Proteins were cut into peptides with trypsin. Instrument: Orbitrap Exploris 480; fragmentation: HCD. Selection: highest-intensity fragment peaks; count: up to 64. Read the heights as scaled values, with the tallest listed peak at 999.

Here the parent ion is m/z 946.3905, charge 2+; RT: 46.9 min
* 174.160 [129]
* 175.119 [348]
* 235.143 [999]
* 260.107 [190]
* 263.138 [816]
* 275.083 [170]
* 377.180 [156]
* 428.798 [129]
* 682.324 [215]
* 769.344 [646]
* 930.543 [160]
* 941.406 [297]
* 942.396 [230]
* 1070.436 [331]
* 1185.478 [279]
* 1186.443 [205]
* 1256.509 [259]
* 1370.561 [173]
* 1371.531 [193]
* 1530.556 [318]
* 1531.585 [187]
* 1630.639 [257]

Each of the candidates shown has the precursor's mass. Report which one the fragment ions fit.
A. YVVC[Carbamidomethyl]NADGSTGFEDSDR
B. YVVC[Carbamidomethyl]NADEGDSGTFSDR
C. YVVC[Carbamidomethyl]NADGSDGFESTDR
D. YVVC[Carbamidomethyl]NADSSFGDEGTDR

Choice B, YVVC[Carbamidomethyl]NADEGDSGTFSDR. Compare the matched b and y ions: 8 for A, 11 for B, 7 for C and 7 for D.

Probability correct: 99%
What each peak is:
a2+	235.143
b2+	263.138
y7+	769.344
y1+	175.119
y10+	1070.436
y14+	1530.556
y9+	941.406
y11+	1185.478
y12+	1256.509
y6+	682.324
internal VC[Carbamidomethyl]	260.107
y13+	1370.561
internal C[Carbamidomethyl]N	275.083
y3+	377.180